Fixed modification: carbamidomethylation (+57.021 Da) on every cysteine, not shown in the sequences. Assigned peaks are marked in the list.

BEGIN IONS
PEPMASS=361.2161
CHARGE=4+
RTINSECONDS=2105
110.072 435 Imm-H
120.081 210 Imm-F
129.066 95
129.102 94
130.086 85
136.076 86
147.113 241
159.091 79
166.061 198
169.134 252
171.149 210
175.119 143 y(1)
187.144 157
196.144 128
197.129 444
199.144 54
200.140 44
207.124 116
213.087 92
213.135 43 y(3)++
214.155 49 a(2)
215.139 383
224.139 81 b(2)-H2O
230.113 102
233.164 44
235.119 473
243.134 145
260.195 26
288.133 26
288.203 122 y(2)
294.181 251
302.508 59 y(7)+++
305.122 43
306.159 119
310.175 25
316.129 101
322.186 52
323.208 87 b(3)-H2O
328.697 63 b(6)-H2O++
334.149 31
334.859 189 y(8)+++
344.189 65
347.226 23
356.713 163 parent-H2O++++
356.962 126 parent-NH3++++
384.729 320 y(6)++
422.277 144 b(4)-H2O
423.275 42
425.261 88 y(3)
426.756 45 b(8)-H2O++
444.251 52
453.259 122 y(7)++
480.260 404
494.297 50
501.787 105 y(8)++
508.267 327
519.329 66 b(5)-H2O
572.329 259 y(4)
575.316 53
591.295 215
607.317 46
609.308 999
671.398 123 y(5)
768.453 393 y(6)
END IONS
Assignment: QIVVPHPVFHLR
Match probability: 0.99
Molecular formula: C69H108N20O14
Theoretical neutral mass: 1440.8354 Da
Mass error: -0.1 ppm
Intensity explained: 35%
Backbone bonds with an ion: 8 of 11
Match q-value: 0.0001
Protein: Vitellogenin (PSYICH_LOCUS4159, A0A9P0GA57)
Residues: 1441-1452
Species: Psylliodes chrysocephalus

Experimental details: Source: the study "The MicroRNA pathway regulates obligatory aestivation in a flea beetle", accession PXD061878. The sample is from Psylliodes chrysocephalus. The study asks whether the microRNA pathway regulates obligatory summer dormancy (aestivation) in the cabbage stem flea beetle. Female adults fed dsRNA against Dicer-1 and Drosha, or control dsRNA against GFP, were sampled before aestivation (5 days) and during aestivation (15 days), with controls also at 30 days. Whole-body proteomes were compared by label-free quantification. Whole bodies of four females pooled, urea/thiourea extraction, chloroform/methanol precipitation, trypsin digestion in RapiGest, C18 StageTip cleanup; nano-LC reversed phase on Q Exactive HF, data-dependent top-10 HCD, label-free quantification in MaxQuant. Sample conditions: material: whole body, adult females (pool of 4). Enzyme: trypsin. Precursors were fragmented using HCD.